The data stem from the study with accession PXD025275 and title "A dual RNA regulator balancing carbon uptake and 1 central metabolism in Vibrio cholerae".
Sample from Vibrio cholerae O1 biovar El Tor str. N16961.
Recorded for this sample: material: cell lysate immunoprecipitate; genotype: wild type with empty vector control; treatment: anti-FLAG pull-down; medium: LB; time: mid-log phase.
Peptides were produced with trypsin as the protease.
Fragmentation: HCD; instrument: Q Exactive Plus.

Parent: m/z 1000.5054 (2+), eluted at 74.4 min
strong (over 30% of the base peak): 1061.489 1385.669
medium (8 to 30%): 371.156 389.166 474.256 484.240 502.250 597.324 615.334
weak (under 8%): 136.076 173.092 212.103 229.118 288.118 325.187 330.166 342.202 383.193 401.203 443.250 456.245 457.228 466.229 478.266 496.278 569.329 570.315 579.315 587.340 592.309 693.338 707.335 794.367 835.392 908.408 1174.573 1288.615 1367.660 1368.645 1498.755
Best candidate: TATDLIPNLPEQDNPFSK
Assignment confidence: almost certain, 99%
Also possible: none in contention
Formula: C88H138N22O31; Calculated monoisotopic mass: 1998.9898 Da; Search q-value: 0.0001; Species: Vibrio cholerae; Precursor neutral mass: 1998.996 Da
Peak labels:
478.266  y4
592.309  y5 +N
707.335  y6 +D
835.392  y7 +Q
1061.489  y9 +PE
1174.573  y10 +L
1288.615  y11 +N
1385.669  y12 +P
693.338  y12++
1498.755  y13 +I
173.092  b2 +TA
389.166  b4 +TD
502.250  b5 +L
615.334  b6 +I
1367.660  y12-H2O
1368.645  y12-NH3
371.156  b4-H2O
484.240  b5-H2O
597.324  b6-H2O
474.256  a5
587.340  a6
212.103  PN internal
229.118  DL internal
288.118  ATD internal
325.187  IPN internal
330.166  TDL internal
342.202  DLI internal
401.203  ATDL internal
443.250  TDLI internal